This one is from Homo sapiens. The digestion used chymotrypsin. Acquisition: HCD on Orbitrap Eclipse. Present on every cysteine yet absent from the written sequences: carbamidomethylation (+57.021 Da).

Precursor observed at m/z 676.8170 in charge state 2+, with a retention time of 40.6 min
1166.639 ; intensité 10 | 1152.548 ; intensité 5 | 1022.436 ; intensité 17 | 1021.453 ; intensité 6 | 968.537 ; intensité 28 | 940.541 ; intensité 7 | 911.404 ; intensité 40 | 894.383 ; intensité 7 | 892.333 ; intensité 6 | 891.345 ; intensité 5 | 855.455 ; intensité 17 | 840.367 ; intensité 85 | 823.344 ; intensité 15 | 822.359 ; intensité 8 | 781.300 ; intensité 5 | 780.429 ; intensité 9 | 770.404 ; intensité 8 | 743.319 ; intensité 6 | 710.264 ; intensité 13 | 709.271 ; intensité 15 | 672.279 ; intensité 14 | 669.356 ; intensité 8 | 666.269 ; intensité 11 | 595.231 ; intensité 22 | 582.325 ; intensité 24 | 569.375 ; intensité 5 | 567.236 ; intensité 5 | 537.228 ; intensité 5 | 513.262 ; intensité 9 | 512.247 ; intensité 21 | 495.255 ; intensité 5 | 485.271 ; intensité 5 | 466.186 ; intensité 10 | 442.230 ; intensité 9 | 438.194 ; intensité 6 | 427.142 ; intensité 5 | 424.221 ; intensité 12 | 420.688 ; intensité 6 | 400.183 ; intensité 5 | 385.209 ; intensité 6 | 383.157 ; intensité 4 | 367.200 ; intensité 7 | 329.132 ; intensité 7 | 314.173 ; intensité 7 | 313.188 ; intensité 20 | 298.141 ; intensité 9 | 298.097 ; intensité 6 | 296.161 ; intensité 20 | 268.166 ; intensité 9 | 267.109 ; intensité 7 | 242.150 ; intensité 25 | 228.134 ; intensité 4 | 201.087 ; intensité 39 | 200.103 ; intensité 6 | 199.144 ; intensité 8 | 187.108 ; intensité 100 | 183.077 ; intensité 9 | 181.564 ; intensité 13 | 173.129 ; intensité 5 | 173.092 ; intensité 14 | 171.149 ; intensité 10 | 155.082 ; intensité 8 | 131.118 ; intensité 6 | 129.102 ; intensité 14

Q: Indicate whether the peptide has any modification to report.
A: Modifications to report: none.

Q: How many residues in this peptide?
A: Length: 12 residues.

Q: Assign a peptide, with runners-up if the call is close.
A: EALQAPACHENL
P(correct): 99%
Other candidates: none in contention

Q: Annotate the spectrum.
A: 173.092 = a2 | 183.077 = b2-H2O | 200.103 = int. QA | 201.087 = b2 | 228.134 = y2-H2O | 242.150 = int. LQ | 267.109 = int. HE | 296.161 = b3-H2O | 298.097 = int. CH | 313.188 = int. ALQ | 314.173 = b3 | 420.688 = y7^2 | 424.221 = b4-H2O | 427.142 = int. CHE | 442.230 = b4 | 466.186 = int. PACH | 495.255 = b5-H2O | 512.247 = y4 | 595.231 = int. PACHE | 672.279 = y5 | 709.271 = int. PACHEN | 743.319 = y6 | 822.359 = y7-H2O | 823.344 = y7-NH3 | 840.367 = y7 | 894.383 = y8-NH3 | 911.404 = y8 | 1021.453 = y9-H2O | 1022.436 = y9-NH3 | 1152.548 = y10

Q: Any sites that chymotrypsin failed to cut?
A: The count is 1, after L3.